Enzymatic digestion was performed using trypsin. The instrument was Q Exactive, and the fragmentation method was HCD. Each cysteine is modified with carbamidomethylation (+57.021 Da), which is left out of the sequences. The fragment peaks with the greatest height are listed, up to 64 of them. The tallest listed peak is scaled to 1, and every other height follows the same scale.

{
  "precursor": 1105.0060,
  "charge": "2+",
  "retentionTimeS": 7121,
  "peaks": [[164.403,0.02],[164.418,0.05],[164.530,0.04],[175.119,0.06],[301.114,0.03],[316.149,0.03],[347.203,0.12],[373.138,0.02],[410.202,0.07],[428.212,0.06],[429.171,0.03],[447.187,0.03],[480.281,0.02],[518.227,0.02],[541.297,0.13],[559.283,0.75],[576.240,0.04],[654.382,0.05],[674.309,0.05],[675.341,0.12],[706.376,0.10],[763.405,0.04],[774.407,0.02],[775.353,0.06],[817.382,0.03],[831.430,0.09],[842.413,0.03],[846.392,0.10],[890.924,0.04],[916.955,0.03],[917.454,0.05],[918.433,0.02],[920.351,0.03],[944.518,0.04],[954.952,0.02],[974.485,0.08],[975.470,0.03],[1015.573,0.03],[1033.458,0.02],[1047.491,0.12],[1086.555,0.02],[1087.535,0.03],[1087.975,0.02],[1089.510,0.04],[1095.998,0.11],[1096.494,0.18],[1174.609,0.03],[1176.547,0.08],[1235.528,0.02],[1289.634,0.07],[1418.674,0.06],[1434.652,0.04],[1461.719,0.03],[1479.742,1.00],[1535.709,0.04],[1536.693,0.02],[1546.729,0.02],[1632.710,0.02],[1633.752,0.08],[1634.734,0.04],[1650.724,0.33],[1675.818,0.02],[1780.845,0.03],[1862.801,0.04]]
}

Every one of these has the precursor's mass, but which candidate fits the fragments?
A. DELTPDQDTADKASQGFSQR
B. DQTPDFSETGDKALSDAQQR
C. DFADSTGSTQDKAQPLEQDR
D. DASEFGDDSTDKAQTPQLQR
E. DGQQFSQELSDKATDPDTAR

E.

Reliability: 0.99
Peak assignments: {"y(1)": 175.119, "b(3)": 301.114, "int LSD": 316.149, "y(3)": 347.203, "b(4)": 429.171, "y(5)": 559.283, "b(5)": 576.240, "y(6)": 674.309, "y(7)": 775.353, "y(15)²⁺": 817.382, "y(8)": 846.392, "y(16)²⁺": 890.924, "y(17)²⁺": 954.952, "y(9)": 974.485, "b(9)": 1033.458, "y(19)²⁺": 1047.491, "y(10)": 1089.510, "prec-H2O²⁺": 1095.998, "prec-NH3²⁺": 1096.494, "y(11)": 1176.547, "b(11)": 1235.528, "y(12)": 1289.634, "y(13)": 1418.674, "b(13)": 1434.652, "b(14)": 1535.709, "y(14)": 1546.729, "b(15)-H2O": 1632.710, "y(15)": 1633.752, "b(15)": 1650.724, "y(16)": 1780.845, "b(17)": 1862.801}